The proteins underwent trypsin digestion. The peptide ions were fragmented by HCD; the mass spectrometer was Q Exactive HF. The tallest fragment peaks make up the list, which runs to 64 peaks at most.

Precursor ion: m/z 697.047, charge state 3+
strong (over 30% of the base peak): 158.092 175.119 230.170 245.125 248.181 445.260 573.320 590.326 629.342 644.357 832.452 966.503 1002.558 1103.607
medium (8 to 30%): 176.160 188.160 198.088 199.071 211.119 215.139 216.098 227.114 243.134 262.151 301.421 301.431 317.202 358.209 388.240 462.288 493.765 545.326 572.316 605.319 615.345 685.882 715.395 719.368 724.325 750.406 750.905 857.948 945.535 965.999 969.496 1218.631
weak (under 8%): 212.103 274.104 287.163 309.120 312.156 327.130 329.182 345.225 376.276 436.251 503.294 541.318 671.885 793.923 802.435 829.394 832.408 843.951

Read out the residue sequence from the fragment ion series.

Given a precursor m/z of 697.047 and a charge of 3+, the neutral mass equals 2088.119 Da.

y ladder, read from the C-terminal end, beginning with water plus a proton (19.018):
y1 175.119: +156.101 = R
y2 262.151: +87.032 = S
y4 503.294: +241.143 = a gap that fits L/I + Q (order open)
y5 590.326: +87.032 = S
y6 719.368: +129.042 = E
y7 832.452: +113.084 = L/I
y8 945.535: +113.083 = L/I
y9 1002.558: +57.023 = G
y10 1103.607: +101.049 = T
y11 1218.631: +115.024 = perhaps D
From the last y ion to the intact peptide (MH+): 870.50 = a gap (residues unknown)

b ladder, read from the N-terminal end, beginning with a proton (1.007):
b1 317.202: +316.195 = S with the terminal +229.16
b2 388.240: +71.038 = A
b3 445.260: +57.020 = G
b4 573.320: +128.060 = Q
b5 644.357: +71.037 = A
b6 715.395: +71.038 = A

Between the cleavages of b 715.395 and y 1218.631, by the precursor mass: 156.11 = R

So far the sequence reads [TMT6plex]-SAGQAAR[115.024]TGLLES[241.143]SR, with masses in place of the unread parts. L stands for leucine or isoleucine, which have the same mass.

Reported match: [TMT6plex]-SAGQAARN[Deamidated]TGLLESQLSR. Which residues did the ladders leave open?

Gap 115.024 -> N[Deamidated] (115.027)
Gap 241.143 -> QL (241.143)
Its calculated mass is 2088.113 Da, and the precursor gives 2088.119.

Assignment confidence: 0.99
Marked peaks: y1-NH3 at 158.092 | y1 at 175.119 | int SQ-H2O at 198.088 | int LE-CO at 215.139 | int SQ at 216.098 | tag ion at 230.170 | int LE at 243.134 | y2-NH3 at 245.125 | y2 at 262.151 | int N[Deamidated]TG at 274.104 | b1 at 317.202 | int SQL at 329.182 | y3-NH3 at 358.209 | b2 at 388.240 | b7 2+ at 436.251 | b3 at 445.260 | b8 2+ at 493.765 | y4 at 503.294 | a4 at 545.326 | y5-H2O at 572.316 | b4 at 573.320 | y5 at 590.326 | b11 2+ at 629.342 | b5 at 644.357 | b12 2+ at 685.882 | b6 at 715.395 | y6 at 719.368 | b13 2+ at 750.406 | b13 2+ M+1 at 750.905 | b14 2+ at 793.923 | y7 at 832.452 | b15 2+ at 857.948 | y8 at 945.535 | b8-NH3 at 969.496 | y9 at 1002.558 | y10 at 1103.607 | y11 at 1218.631